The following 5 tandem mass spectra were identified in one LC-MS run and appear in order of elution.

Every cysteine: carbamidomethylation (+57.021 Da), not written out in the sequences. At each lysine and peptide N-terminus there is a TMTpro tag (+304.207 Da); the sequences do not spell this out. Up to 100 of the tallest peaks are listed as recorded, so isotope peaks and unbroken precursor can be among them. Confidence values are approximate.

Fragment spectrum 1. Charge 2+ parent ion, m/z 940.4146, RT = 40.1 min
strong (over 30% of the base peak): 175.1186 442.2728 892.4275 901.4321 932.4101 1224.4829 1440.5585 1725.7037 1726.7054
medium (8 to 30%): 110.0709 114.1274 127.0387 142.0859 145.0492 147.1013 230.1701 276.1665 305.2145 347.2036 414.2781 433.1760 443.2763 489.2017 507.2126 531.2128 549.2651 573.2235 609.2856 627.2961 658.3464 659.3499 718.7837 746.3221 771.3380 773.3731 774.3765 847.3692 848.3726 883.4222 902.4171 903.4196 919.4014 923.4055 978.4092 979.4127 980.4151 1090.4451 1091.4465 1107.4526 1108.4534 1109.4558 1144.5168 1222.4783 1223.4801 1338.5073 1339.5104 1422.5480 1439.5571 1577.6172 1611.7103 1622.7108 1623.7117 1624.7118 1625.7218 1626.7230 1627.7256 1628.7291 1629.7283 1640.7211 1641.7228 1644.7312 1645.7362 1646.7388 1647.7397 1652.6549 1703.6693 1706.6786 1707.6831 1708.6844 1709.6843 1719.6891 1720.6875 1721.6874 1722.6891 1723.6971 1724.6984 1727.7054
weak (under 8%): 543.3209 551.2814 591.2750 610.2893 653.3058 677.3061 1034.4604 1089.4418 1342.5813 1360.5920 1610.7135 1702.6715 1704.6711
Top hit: HTDDEMTGY(+79.97)VATR - near certain
Molecular formula: C69[13C]7H120N19[15N]2O30PS
Protein match: Mitogen-activated protein kinase 14 (MAPK14, Q16539)
Protein positions: 174-186
Organism: Homo sapiens
Measured neutral mass: 1878.815 Da
Ions assigned:
442.2728	b1
175.1186	y1
773.3731	b4
414.2781	a1
305.2145	whole tag
658.3464	b3
774.3765	b4 iso1
443.2763	b1 iso1
659.3499	b3 iso1
1107.4526	y9
276.1665	y2
347.2036	y3
110.0709	imm. H
848.3726	y7 iso1
746.3221	y6
847.3692	y7
1222.4783	y10
978.4092	y8
902.4171	b5
1089.4418	y9-H2O
543.3209	b2

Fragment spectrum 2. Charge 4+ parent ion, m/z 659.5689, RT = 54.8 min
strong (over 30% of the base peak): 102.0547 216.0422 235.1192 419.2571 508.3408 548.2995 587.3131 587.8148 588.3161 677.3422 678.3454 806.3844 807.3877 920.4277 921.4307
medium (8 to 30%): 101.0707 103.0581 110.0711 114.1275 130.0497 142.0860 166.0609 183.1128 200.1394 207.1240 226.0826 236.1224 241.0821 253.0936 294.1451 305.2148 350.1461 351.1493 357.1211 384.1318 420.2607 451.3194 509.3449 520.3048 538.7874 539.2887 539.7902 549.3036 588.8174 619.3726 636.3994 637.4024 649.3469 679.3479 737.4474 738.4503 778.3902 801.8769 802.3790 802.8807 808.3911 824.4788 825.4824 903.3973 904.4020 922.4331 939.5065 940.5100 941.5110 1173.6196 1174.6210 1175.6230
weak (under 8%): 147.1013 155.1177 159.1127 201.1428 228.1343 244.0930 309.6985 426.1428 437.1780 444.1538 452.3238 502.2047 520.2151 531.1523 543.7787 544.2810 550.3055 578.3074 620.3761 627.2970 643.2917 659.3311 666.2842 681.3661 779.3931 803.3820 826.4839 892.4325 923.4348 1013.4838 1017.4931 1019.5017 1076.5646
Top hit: NEEENIY(+79.97)SVPHDSTQGK - near certain
Molecular formula: C97[13C]14H174N25[15N]4O42P
Protein match: Rho GTPase-activating protein 35 (ARHGAP35, Q9NRY4)
Protein positions: 1099-1115
Organism: Homo sapiens
Measured neutral mass: 2634.246 Da
Ions assigned:
102.0547	imm. E
508.3408	y2
677.3422	b3
548.2995	b2
920.4277	b5
235.1192	internal PH
806.3844	b4
587.3131	y8++
419.2571	b1
921.4307	b5 iso1
807.3877	b4 iso1
678.3454	b3 iso1
216.0422	imm. Y(ph)
350.1461	internal PHD
939.5065	y6
200.1394	internal NI-CO
922.4331	b5 iso2
110.0711	imm. H
940.5100	y6 iso1
509.3449	y2 iso1
549.3036	b2 iso1
636.3994	y3
824.4788	y5
207.1240	internal PH-CO
451.3194	y1
808.3911	b4 iso2
737.4474	y4
101.0707	imm. Q
825.4824	y5 iso1
637.4024	y3 iso1
538.7874	y7++
941.5110	y6 iso2
778.3902	a4
226.0826	internal EN-H2O
619.3726	y3-NH3
1173.6196	y8
305.2148	whole tag
520.3048	a2
903.3973	b5-NH3
351.1493	internal PHD iso1
801.8769	y11++
236.1224	internal PH iso1
253.0936	internal HD
738.4503	y4 iso1
420.2607	b1 iso1
649.3469	a3
679.3479	b3 iso2
357.1211	internal IY(+79.97)
904.4020	b5-NH3 iso1
103.0581	imm. E iso1
244.0930	internal EN
437.1780	internal PHDS
666.2842	internal PHDSTQ
426.1428	internal IY(+79.97)S-H2O
578.3074	y8-H2O++
779.3931	a4 iso1
826.4839	y5 iso2
550.3055	b2 iso2
228.1343	internal NI
444.1538	internal IY(+79.97)S
923.4348	b5 iso3
620.3761	y3-NH3 iso1
1076.5646	y7
892.4325	a5
452.3238	y1 iso1
201.1428	internal NI-CO iso1

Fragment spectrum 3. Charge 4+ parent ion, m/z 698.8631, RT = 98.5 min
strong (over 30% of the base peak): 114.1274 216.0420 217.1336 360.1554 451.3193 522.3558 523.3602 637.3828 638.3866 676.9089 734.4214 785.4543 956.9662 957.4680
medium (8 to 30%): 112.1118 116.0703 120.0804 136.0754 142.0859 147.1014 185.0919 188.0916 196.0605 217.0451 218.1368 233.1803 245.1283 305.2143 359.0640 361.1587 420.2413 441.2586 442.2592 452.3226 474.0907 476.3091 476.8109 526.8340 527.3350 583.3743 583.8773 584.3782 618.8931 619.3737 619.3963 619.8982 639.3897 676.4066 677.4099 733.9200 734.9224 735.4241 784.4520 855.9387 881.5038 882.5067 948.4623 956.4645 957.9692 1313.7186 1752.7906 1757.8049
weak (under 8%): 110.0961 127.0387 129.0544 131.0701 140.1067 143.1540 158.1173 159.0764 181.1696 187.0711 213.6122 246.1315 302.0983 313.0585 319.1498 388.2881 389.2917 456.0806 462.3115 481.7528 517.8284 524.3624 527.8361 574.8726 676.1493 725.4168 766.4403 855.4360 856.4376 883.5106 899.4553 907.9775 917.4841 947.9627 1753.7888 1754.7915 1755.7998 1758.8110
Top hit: DKVTIADDY(+79.97)SDPFDAK - near certain
Molecular formula: C103[13C]21H194N21[15N]6O42P
Protein match: SH2 domain-containing adapter protein B (SHB, Q15464)
Protein positions: 238-253
Organism: Homo sapiens
Measured neutral mass: 2791.423 Da
Ions assigned:
637.3828	y3
522.3558	y2
451.3193	y1
360.1554	internal DPF
638.3866	y3 iso1
216.0420	imm. Y(ph)
523.3602	y2 iso1
120.0804	imm. F
583.8773	b5++ iso1
361.1587	internal DPF iso1
784.4520	y4
452.3226	y1 iso1
583.3743	b5++
676.4066	b7++
618.8931	b6++
420.2413	b1
881.5038	y5
305.2143	whole tag
639.3897	y3 iso2
584.3782	b5++ iso2
527.3350	b4++ iso1
526.8340	b4++
476.8109	b3++ iso1
956.4645	b11++
619.3963	b6++ iso1
733.9200	b8++
476.3091	b3++
136.0754	imm. Y
474.0907	internal DDY(+79.97)
619.8982	b6++ iso2
217.0451	imm. Y(ph) iso1
441.2586	y5++
619.3737	y3-H2O
766.4403	y4-H2O
517.8284	b4-H2O++
302.0983	internal ADD
524.3624	y2 iso2
855.4360	b9++
527.8361	b4++ iso2

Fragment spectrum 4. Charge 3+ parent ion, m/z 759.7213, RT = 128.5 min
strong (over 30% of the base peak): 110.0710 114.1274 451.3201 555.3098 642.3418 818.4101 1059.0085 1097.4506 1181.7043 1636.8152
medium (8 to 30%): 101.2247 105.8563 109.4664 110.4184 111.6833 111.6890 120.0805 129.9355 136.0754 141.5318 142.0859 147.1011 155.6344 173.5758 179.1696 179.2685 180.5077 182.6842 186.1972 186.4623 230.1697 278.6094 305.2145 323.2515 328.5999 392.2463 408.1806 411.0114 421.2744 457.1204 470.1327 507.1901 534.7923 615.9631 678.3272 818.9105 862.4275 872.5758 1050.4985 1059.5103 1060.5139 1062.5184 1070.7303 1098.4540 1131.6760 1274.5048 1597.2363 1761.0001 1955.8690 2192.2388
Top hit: SYSPY(+79.97)DMLESIRK - very likely
Molecular formula: C86[13C]14H160N19[15N]4O32PS
Measured neutral mass: 2276.142 Da
Ions assigned:
451.3201	y1
642.3418	b3
555.3098	b2
1097.4506	b6
818.4101	y10++
136.0754	imm. Y
392.2463	b1
305.2145	whole tag
1098.4540	b6 iso1
818.9105	y10++ iso1

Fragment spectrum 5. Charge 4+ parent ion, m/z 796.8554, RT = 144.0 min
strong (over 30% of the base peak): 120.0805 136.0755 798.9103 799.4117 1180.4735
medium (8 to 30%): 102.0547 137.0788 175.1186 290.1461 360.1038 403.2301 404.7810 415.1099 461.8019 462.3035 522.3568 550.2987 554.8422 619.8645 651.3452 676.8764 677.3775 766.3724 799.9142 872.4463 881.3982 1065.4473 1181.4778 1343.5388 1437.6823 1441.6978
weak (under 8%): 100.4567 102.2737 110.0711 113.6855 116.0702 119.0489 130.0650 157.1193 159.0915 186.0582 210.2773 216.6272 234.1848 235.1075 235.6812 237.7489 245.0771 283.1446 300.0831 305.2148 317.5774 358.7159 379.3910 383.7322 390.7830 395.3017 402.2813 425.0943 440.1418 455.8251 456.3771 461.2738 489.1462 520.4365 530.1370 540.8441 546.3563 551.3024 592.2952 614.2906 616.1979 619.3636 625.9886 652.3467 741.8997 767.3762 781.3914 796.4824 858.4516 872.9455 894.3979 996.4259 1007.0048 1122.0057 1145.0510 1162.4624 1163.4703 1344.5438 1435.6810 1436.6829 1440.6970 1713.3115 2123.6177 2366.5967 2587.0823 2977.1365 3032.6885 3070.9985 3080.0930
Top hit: AKNWEDEDFYDS(+79.97)DDDTFLDR - near certain
Molecular formula: C124[13C]14H197N28[15N]4O52P
Protein match: Kanadaptin (SLC4A1AP, Q9BWU0)
Protein positions: 401-420
Organism: Homo sapiens
Measured neutral mass: 3183.392 Da
Ions assigned:
136.0755	imm. Y
120.0805	imm. F
799.4117	b8++ iso1
798.9103	b8++
1180.4735	y10-H3PO4
766.3724	y6
175.1186	y1
651.3452	y5
403.2301	y3
1181.4778	y10-H3PO4 iso1
290.1461	y2
881.3982	y7
1343.5388	y11-H3PO4
461.8019	b3++
676.8764	b6++
550.2987	y4
404.7810	b2++
102.0547	imm. E
462.3035	b3++ iso1
360.1038	internal DED
799.9142	b8++ iso2
137.0788	imm. Y iso1
1065.4473	y9-H3PO4
872.4463	b9++
554.8422	b4++
677.3775	b6++ iso1
652.3467	y5 iso1
159.0915	imm. W
767.3762	y6 iso1
551.3024	y4 iso1
872.9455	b9++ iso1
245.0771	internal ED
489.1462	internal EDED
619.3636	b5++
996.4259	y8
1344.5438	y11-H3PO4 iso1
305.2148	whole tag

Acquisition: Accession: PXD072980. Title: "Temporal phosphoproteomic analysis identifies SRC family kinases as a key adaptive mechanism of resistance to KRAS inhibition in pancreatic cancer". Organism: Homo sapiens. Sample details: strain: SW1990; material: pancreatic cancer cells. Proteolysis was carried out with trypsin. Fragmentation was carried out by HCD, with Orbitrap Exploris 480 as the instrument.